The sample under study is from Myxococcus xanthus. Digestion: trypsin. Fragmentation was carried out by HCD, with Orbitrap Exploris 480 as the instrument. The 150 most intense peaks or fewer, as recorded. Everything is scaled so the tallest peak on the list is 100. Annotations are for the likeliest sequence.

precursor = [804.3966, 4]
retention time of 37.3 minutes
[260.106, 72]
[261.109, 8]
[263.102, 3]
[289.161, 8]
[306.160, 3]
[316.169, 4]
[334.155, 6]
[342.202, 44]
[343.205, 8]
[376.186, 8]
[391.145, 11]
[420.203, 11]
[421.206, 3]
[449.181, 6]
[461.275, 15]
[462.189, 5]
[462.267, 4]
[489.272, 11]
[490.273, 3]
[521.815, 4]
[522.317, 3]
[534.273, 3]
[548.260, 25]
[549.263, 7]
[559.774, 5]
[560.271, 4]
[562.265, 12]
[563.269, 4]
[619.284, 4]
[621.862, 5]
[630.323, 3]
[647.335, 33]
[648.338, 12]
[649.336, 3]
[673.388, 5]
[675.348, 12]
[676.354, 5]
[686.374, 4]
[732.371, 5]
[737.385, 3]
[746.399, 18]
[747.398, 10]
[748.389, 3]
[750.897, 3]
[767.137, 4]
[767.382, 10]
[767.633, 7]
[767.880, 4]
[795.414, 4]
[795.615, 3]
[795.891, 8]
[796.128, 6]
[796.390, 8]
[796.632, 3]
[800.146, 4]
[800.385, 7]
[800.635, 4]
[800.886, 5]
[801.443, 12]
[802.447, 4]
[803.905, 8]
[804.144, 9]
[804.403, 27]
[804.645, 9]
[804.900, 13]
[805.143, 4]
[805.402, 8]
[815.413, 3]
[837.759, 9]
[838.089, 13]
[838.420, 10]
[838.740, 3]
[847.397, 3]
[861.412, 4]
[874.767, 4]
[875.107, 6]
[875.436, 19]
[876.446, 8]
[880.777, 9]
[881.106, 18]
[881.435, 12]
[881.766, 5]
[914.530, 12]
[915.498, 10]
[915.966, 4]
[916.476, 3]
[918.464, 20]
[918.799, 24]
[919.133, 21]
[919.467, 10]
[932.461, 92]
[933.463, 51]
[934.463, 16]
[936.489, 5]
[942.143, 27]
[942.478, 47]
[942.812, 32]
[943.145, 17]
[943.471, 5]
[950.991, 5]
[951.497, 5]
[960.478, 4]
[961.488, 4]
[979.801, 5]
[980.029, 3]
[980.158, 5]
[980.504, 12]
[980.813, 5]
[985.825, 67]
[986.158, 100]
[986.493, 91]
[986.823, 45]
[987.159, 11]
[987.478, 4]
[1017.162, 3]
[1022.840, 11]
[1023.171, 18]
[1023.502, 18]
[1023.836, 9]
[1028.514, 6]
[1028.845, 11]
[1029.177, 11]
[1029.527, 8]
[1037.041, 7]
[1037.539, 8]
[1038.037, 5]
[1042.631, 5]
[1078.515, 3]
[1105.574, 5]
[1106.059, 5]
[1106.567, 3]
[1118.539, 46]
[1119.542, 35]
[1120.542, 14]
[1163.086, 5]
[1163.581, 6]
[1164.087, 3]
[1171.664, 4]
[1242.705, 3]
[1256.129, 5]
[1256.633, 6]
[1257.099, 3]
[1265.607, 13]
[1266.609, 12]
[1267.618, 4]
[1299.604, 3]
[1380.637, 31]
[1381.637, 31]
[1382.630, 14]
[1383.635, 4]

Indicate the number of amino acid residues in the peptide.
Residues: 29.

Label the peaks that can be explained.
y(6)+ (673.388), y(7)+ (801.443), y(8)+ (914.530), y(9)+ (1042.631), y(9)++ (521.815), y(10)+ (1171.664), y(11)+ (1242.705), y(11)++ (621.862), y(12)++ (686.374), y(13)++ (750.897), y(14)++ (815.413), y(17)++ (950.991), y(19)++ (1037.041), y(20)++ (1105.574), y(20)+++ (737.385), y(21)++ (1163.086), y(23)++ (1256.129), y(23)+++ (837.759), y(24)+++ (880.777), y(25)+++ (918.464), y(26)+++ (942.143), y(27)+++ (985.825), y(28)+++ (1028.514), b(2)+ (260.106), b(3)+ (391.145), b(4)+ (462.189), precursor-NH3++++ (800.146), internal MAL (316.169), b(2)+ iso1 (261.109), y(9)++ iso1 (522.317), y(7)+ iso1 (802.447), y(23)+++ iso1 (838.089), y(23)+++ iso2 (838.420), y(24)+++ iso1 (881.106), y(24)+++ iso2 (881.435), y(24)+++ iso3 (881.766), y(25)+++ iso1 (918.799), y(25)+++ iso2 (919.133), y(25)+++ iso3 (919.467), y(26)+++ iso1 (942.478), y(26)+++ iso2 (942.812), y(26)+++ iso3 (943.145), y(17)++ iso1 (951.497), y(27)+++ iso1 (986.158), y(27)+++ iso2 (986.493), y(27)+++ iso3 (986.823), y(28)+++ iso1 (1028.845), y(28)+++ iso2 (1029.177), y(19)++ iso1 (1037.539), y(19)++ iso2 (1038.037), y(21)++ iso1 (1163.581), y(21)++ iso2 (1164.087), y(23)++ iso1 (1256.633)

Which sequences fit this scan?
MQMALESVDHTAASIEEEAEKIQANELVK [99%]
Probably co-isolated: ILDFWGEVVQMNR (2+, m/z 803.90): y(2)+ (289.161), b(3)+ (342.202), y(3)+ (420.203), b(4)+ (489.272), y(4)+ (548.260), b(5)+ (675.348), b(6)+ (732.371), y(6)+ (746.399), b(7)+ (861.412), y(7)+ (875.436), y(8)+ (932.461), b(8)+ (960.478), y(9)+ (1118.539), y(10)+ (1265.607), y(11)+ (1380.637)